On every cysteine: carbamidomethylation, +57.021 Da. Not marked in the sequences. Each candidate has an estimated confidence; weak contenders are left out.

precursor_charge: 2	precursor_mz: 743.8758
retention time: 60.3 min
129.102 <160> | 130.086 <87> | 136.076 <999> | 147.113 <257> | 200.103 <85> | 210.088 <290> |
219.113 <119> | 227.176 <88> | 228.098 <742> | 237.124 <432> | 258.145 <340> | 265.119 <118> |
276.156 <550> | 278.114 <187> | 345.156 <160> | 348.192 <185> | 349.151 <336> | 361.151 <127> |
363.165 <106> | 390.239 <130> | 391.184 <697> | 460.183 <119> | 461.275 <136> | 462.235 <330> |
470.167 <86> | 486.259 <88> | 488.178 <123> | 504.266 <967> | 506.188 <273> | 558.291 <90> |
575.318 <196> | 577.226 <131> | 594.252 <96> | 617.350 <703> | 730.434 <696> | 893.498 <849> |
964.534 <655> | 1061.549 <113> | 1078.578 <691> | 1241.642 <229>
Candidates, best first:
  GSTYNAYLIIDEK 0.99
Modifications: none | Chemical formula: C67H103N15O23 | Theoretical neutral mass: 1485.7351 Da | Precursor error: +1.3 ppm | Explained intensity: 88% | Bonds covered: 10 of 12 | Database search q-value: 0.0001 | Source protein: MBL fold metallo-hydrolase (GQ588_04805, A0A857DI53) | Location: 34-46 | Measured neutral mass: 1485.737 Da
Peak labels: {"y1+": 147.113, "y2+": 276.156, "y3+": 391.184, "y4+": 504.266, "y5+": 617.350, "y6+": 730.434, "y7+": 893.498, "y8+": 964.534, "y9+": 1078.578, "y10+": 1241.642, "b6+": 594.252, "y1-H2O+": 129.102, "y1-NH3+": 130.086, "y2-H2O+": 258.145, "y4-H2O+": 486.259, "y9-NH3+": 1061.549, "b3-H2O+": 228.098, "b5-NH3+": 506.188, "b6-NH3+": 577.226, "int LI": 227.176, "int TY-CO": 237.124, "int TY": 265.119, "int YN": 278.114, "int AYL": 348.192, "int YNA": 349.151, "int YLI": 390.239, "int AYLI": 461.275, "int NAYL": 462.235, "immonium Y": 136.076}

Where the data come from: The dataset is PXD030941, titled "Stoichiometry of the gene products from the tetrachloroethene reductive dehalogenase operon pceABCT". Sampled organism(s): Dehalobacter restrictus. The protein sample was treated with trypsin for digestion. Fragmentation was carried out by HCD, with Orbitrap Exploris 480 as the instrument.